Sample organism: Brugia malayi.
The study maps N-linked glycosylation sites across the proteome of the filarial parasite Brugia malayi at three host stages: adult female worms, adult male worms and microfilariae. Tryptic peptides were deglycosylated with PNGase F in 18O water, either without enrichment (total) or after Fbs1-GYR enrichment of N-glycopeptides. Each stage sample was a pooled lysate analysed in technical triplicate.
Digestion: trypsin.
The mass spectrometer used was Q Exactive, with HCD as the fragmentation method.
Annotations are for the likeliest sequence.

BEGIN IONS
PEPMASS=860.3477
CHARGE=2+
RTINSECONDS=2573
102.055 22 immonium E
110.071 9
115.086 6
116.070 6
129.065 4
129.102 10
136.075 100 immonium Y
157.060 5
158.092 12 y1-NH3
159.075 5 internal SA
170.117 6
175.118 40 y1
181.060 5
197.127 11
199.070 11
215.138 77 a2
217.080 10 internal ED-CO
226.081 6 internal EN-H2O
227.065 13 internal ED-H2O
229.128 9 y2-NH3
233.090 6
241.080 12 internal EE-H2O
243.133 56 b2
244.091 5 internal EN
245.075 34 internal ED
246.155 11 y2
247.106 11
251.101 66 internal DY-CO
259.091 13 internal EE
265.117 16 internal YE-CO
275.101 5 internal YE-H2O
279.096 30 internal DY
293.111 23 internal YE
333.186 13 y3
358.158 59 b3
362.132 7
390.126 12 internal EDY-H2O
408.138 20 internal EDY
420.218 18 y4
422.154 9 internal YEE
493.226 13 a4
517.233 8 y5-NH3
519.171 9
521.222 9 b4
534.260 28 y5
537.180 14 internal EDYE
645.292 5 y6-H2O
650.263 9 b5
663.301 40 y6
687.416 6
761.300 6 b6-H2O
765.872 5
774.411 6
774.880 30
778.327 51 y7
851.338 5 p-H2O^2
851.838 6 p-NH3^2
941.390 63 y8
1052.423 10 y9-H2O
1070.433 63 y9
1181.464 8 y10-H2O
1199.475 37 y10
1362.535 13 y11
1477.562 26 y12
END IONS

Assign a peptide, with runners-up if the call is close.
IEDYEEYDENSSAR 0.90

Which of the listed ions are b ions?
b2, b3, b4 and b5.

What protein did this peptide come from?
Spectrin beta chain (Bma-unc-70, A0A1I9G2K0), residues 75 to 88 (not unique: other genes encoding it, 1).

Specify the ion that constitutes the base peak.
Peak at m/z 136.075, assigned immonium Y: the immonium ion of tyrosine.